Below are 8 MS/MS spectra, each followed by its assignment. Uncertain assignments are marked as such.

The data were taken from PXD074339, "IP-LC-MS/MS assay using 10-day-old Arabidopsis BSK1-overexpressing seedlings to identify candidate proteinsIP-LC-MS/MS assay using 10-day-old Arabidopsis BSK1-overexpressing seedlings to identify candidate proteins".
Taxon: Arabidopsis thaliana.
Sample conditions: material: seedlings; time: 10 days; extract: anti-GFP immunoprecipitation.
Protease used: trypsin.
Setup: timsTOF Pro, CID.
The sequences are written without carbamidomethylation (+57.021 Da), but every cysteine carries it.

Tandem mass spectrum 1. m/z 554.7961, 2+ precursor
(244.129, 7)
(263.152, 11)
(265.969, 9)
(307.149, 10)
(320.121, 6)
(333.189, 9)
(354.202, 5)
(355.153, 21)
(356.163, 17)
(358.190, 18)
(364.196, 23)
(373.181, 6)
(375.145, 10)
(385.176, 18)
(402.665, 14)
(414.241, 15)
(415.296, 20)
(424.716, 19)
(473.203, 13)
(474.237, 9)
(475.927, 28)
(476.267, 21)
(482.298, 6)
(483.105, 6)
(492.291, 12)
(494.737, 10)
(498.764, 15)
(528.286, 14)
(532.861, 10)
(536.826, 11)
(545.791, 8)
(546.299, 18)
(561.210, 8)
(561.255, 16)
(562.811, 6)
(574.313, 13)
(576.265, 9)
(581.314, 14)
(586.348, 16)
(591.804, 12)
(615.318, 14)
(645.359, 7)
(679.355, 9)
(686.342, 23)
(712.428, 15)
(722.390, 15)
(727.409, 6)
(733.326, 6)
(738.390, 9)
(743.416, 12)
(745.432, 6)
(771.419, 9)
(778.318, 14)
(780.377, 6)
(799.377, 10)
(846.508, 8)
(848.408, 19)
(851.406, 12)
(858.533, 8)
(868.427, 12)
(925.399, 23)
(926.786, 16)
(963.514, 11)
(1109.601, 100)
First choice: no peptide assigned
Neutral mass: 1107.578 Da

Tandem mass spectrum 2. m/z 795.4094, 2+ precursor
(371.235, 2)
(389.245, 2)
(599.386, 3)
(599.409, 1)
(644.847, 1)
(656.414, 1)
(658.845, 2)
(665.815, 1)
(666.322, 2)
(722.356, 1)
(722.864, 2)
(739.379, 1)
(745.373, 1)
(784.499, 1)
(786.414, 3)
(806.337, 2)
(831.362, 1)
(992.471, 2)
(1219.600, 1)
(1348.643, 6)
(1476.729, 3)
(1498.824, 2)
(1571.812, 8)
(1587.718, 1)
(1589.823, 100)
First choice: LKEVESREDDLTR
Confidence in the match: 0.80
Other possibilities: something unlisted (0.20)
Neutral mass: 1588.804 Da
Fragment matches:
389.25  y3 +LTR
1219.60  y10
1348.64  y11 +E
1476.73  y12 +K
371.24  b3 +LKE
665.82  y11-H2O 2+
666.32  y11-NH3 2+
786.41  precursor-H2O 2+
1589.82  precursor

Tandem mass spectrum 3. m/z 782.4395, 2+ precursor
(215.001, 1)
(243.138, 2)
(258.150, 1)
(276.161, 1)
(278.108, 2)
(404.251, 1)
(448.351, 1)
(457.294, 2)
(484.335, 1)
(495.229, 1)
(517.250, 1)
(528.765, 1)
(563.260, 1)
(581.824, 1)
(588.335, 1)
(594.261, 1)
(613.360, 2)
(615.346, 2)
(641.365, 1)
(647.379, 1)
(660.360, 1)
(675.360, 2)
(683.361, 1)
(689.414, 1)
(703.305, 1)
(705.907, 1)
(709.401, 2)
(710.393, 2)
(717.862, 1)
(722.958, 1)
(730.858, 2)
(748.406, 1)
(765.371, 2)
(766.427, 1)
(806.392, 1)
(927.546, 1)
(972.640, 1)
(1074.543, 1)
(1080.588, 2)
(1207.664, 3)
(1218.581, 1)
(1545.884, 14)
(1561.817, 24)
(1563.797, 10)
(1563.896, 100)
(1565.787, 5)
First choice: unidentified
Neutral mass: 1562.864 Da

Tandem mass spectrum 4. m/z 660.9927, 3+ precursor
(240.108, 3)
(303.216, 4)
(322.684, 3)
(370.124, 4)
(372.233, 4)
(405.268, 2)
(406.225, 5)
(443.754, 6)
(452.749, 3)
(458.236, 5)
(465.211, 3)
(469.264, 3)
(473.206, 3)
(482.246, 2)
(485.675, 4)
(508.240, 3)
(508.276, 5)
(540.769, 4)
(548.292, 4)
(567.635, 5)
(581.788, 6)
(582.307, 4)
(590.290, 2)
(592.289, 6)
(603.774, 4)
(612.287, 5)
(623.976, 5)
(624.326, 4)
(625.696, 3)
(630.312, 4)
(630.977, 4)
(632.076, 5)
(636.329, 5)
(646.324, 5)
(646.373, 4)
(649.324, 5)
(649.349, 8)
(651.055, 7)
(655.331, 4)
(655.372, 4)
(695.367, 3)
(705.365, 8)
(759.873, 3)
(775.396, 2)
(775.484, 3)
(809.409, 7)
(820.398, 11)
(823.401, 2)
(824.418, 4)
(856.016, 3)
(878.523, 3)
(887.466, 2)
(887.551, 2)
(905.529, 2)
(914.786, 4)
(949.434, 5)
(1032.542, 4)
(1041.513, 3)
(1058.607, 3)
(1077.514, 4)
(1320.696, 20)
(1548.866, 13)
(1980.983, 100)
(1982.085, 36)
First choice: GGGYKELDEQELEETKR
Confidence in the match: 0.90
Other possibilities: none
Molecular formula: C83H133N23O33 | Cleavages seen: 7 of 16 | Neutral mass: 1979.956 Da
Fragment matches:
303.22  y2 +KR
452.75  y7 2+
1032.54  y8 +Q
759.87  y12 2+
705.37  b7
820.40  b8 +D
949.43  b9 +E
603.77  b11 2+ +QE
887.47  y7-NH3
1980.98  precursor

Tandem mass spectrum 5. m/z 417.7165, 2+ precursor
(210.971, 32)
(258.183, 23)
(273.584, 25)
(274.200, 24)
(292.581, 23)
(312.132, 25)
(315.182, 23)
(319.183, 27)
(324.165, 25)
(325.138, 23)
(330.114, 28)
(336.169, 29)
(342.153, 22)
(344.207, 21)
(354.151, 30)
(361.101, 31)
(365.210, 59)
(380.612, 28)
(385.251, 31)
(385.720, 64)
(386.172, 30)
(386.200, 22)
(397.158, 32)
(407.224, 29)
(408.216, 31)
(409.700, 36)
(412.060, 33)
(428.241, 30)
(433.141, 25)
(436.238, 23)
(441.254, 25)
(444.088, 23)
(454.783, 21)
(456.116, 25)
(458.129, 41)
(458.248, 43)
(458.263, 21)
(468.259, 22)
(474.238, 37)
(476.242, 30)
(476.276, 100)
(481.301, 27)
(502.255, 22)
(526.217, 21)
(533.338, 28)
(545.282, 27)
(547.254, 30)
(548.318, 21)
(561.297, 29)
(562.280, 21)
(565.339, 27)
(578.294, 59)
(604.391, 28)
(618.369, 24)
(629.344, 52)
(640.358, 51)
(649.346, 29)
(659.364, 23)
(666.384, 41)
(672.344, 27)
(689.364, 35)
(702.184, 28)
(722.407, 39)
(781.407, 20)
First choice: unknown
Neutral mass: 833.418 Da

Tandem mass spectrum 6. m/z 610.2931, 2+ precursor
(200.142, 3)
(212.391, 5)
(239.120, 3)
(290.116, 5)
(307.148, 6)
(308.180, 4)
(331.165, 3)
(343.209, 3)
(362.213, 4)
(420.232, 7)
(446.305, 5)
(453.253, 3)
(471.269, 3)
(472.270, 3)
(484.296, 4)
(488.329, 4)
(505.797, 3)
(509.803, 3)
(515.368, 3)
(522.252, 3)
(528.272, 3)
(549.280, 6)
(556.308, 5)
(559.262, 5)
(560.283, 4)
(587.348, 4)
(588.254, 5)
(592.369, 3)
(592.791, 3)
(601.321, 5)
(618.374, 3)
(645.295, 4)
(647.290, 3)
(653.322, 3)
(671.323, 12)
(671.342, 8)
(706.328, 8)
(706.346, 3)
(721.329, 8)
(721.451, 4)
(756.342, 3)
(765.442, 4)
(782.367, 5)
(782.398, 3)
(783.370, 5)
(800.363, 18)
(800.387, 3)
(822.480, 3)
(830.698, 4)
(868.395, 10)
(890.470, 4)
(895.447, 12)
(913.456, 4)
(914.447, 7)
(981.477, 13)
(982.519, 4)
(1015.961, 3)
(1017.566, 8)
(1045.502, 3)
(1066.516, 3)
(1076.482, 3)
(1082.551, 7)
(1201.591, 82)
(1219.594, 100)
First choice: no reliable match
Neutral mass: 1218.572 Da

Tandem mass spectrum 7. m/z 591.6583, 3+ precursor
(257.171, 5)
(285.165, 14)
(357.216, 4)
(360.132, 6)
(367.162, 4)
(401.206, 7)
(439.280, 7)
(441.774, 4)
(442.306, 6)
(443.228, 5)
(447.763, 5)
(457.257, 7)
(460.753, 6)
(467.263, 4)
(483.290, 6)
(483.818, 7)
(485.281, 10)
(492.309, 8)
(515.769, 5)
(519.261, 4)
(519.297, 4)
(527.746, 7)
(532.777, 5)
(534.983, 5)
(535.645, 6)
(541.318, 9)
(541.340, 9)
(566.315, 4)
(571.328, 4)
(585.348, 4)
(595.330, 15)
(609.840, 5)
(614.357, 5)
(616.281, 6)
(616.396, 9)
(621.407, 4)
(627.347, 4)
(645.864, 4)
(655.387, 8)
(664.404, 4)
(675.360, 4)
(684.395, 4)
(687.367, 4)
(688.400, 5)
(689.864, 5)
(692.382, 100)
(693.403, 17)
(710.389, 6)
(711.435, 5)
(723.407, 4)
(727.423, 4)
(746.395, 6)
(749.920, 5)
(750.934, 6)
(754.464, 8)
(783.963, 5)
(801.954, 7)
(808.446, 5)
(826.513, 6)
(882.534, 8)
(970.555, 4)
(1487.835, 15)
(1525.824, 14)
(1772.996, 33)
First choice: unknown
Neutral mass: 1771.953 Da

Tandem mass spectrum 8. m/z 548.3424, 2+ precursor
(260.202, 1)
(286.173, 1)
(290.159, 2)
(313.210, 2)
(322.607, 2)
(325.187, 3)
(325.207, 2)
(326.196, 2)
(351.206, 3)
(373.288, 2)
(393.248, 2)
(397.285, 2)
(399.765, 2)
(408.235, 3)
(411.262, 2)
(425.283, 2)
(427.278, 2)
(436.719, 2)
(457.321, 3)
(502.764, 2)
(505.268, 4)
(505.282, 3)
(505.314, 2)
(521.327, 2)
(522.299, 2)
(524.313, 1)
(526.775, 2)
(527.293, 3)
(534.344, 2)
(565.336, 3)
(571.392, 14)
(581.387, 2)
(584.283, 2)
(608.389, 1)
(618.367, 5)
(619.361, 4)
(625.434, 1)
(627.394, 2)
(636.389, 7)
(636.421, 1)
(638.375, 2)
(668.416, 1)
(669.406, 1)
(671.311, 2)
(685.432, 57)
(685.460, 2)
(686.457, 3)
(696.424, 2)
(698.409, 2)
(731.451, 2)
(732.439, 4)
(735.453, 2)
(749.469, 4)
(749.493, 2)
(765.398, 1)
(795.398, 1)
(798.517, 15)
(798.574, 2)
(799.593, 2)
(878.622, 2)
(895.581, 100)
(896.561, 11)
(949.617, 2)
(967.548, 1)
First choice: TVPINPTLLK
Confidence in the match: 0.65
Other possibilities: something unlisted (0.35)
Neutral mass: 1094.670 Da
Fragment matches:
260.20  y2 +LK
373.29  y3 +L
571.39  y5 +PT
685.43  y6 +N
798.52  y7 +I
399.77  y7 2+
895.58  y8 +P
411.26  b4
668.42  y6-NH3
393.25  b4-H2O
425.28  int(PTLL)